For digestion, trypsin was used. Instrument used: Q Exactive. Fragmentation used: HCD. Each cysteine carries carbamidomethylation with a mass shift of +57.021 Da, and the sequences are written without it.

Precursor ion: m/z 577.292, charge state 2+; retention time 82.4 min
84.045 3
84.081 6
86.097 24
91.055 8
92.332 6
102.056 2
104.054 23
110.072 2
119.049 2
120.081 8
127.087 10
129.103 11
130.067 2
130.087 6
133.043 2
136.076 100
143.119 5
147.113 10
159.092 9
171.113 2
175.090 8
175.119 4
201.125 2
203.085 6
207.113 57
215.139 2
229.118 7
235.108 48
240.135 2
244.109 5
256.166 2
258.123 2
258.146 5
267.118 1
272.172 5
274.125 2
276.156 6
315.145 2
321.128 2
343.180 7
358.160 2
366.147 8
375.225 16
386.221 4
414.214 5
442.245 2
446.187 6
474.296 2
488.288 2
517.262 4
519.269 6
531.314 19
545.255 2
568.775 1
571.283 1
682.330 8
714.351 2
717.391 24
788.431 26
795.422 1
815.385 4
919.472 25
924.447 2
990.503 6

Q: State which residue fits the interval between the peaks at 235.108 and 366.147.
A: Taking the difference yields 131.039, in agreement with methionine (M), residue mass 131.040.

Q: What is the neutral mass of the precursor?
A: 1152.569 Da = 2 × (m/z − 1.00728).

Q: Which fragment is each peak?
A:
147.113,y1 +K
276.156,y2 +E
375.225,y3 +V
474.296,y4 +V
531.314,y5 +G
717.391,y6 +W
788.431,y7 +A
919.472,y8 +M
990.503,y9 +A
235.108,b2 +YA
366.147,b3 +M
129.103,y1-18
130.087,y1-17
258.146,y2-18
207.113,a2
568.775,p-17^2
175.090,int(AM-28)
201.125,int(VE-28)
203.085,int(AM)
229.118,int(VE)
244.109,int(WG)
256.166,int(GVV)
258.123,int(AW)
274.125,int(AMA)
315.145,int(AWG)
414.214,int(AWGV)
442.245,int(WGVV)
446.187,int(MAWG)
84.045,Imm-E-18
84.081,Imm-K-17
102.056,Imm-E
104.054,Imm-M
136.076,Imm-Y
159.092,Imm-W

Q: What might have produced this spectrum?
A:
* YAMAWGVVEK: 99%

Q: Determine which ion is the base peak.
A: Ion Imm-Y is the peak at m/z 136.076: the immonium ion of tyrosine.

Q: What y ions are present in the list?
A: y1, y2, y3, y4, y5, y6, y7, y8 and y9.

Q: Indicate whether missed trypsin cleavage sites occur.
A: The peptide contains none.

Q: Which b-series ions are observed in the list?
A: b2 and b3.